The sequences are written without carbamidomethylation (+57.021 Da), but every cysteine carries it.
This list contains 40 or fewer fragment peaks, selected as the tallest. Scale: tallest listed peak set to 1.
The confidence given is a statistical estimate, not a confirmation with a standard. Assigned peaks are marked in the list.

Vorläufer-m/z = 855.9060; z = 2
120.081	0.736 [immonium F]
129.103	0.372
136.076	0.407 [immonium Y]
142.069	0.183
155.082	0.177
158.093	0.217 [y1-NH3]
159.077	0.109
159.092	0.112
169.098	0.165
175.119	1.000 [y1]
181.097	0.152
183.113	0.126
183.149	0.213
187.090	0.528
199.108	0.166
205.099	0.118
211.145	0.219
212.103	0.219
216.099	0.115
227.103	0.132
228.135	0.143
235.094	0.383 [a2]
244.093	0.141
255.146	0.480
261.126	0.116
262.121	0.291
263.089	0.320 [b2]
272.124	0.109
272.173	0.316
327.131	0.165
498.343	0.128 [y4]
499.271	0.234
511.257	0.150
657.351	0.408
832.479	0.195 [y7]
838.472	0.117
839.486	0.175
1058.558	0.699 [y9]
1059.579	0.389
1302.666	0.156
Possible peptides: {"MMFNEPENYGPLIR": 0.90}
Chemical formula: C76H115N19O22S2; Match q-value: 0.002; Precursor neutral mass: 1709.797 Da

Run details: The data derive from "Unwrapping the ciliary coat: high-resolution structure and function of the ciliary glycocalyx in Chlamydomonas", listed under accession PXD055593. Material from Chlamydomonas reinhardtii was analysed. Sample details: strain: M32; genotype: wild type; material: isolated cilia. The protein sample was treated with trypsin for digestion. MS/MS on Q Exactive HF, fragmentation by HCD.